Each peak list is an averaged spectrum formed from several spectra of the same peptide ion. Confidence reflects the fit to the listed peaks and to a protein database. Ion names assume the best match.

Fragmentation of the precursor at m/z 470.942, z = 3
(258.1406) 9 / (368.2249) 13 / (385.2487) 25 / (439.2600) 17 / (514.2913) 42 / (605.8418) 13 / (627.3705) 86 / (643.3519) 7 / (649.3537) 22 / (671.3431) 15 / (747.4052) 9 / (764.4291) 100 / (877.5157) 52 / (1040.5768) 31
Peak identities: 258.1406 -> b3; 368.2249 -> y3-NH3; 385.2487 -> y3; 439.2600 -> y7^2; 514.2913 -> y4; 605.8418 -> y10^2; 627.3705 -> y5; 649.3537 -> y11^2; 747.4052 -> y6-NH3; 764.4291 -> y6; 877.5157 -> y7; 1040.5768 -> y8
Likeliest peptide: ISGIYLHIEPLR (prob. 99%)
Molecular formula: C66H107N17O17 | Theoretical neutral mass: 1409.8031 Da | Explained intensity: 95%

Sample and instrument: Organism of origin: Zea mays. Tandem mass spectra were obtained by CID.